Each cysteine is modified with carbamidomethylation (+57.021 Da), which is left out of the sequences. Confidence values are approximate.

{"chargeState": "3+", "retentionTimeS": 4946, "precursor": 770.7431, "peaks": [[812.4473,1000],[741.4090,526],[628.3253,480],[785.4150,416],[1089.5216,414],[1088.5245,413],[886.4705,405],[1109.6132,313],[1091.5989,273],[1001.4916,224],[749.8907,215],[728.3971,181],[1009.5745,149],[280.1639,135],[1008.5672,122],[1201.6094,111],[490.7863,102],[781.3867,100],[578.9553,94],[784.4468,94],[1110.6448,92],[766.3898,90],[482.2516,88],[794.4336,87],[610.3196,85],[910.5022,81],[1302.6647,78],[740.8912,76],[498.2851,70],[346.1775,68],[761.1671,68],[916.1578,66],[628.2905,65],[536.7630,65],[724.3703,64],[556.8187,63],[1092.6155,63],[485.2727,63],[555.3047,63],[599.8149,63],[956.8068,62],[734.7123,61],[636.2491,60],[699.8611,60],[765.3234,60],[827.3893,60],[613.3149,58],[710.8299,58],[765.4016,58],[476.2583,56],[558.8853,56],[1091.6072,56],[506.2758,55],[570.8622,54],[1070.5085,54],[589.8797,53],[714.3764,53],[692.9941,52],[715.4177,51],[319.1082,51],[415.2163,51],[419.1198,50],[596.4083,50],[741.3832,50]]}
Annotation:
- 482.2516: y4
- 728.3971: y6 +VF
- 785.4150: y7 +G
- 886.4705: y8 +T
- 1001.4916: y9 +D
- 1088.5245: y10 +S
- 1201.6094: y11 +I
- 1302.6647: y12 +T
- 749.8907: y14^2+ +PV
- 628.3253: b6
- 741.4090: b7 +L
- 812.4473: b8 +A
- 1008.5672: b10 +PV
- 1109.6132: b11 +T
- 555.3047: b11^2+
- 1070.5085: y10-H2O
- 740.8912: y14-H2O^2+
- 741.3832: y14-NH3^2+
- 610.3196: b6-H2O
- 794.4336: b8-H2O
- 1091.6072: b11-H2O
- 784.4468: a8
- 613.3149: internal PVTISD
- 1009.5745: b10 M+1
- 1089.5216: y10 M+1
- 1092.6155: b11-H2O M+1
First choice: GKDVEVLAPVTISDTGVFSTFK
ID confidence: confident
Bonds covered: 11 of 21
From protein: All-trans-retinol 13,14-reductase (LOC113052883, A0A6P6KLE2)
Measured neutral mass: 2309.207 Da

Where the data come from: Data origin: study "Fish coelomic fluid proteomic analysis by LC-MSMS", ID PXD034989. For digestion, trypsin was used. Instrument | timsTOF Pro.